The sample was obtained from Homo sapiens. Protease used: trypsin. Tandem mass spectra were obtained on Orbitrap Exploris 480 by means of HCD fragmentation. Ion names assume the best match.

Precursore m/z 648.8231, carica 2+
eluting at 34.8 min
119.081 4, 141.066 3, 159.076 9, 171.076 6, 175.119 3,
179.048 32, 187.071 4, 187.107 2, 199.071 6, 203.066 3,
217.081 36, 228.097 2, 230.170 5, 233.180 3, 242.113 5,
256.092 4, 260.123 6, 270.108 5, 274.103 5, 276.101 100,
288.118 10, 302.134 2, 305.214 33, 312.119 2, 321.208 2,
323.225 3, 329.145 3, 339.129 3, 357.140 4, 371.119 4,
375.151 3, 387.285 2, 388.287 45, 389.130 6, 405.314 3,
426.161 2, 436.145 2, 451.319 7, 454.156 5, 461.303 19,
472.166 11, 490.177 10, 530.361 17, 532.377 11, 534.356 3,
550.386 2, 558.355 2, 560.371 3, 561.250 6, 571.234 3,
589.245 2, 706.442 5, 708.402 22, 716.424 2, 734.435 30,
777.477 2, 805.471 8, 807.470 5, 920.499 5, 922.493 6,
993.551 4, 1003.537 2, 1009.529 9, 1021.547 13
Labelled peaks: {"int. AS-H2O": 141.066, "int. AS": 159.076, "y1": 179.048, "int. DA": 187.071, "b2-H2O": 199.071, "int. SD": 203.066, "b2": 217.081, "int. DAS-H2O": 256.092, "a3": 260.123, "b3-H2O": 270.108, "int. DAS": 274.103, "y2": 276.101, "b3": 288.118, "int. SDV": 302.134, "whole tag": 305.214, "b4-H2O": 357.140, "b4": 375.151, "int. DASD": 389.130, "b5-H2O": 472.166, "b5": 490.177, "int. K[TMTpro]P": 530.361, "int. VK[TMTpro]": 532.377, "a6": 561.250, "b6-H2O": 571.234, "b6": 589.245, "y3": 708.402, "int. SDVK[TMTpro]": 734.435, "y4": 807.470, "y5": 922.493, "a7": 993.551, "b7-H2O": 1003.537, "y6": 1009.529, "b7": 1021.547}
Proposed peptide: TDASDVK[TMTpro]PC[Carbamidomethyl], high, 99%
Modified residues: a TMTpro tag on K7 and carbamidomethylation on C9
Formula: C47[13C]7H90N12[15N]2O20S
Theoretical neutral mass: 1295.6352 Da
Precursor mass error: -2.7 ppm
Intensity explained: 72%
Backbone bonds with an ion: 7 of 8
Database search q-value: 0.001
Measured neutral mass: 1295.632 Da
Stretches of unproven order: T1-D2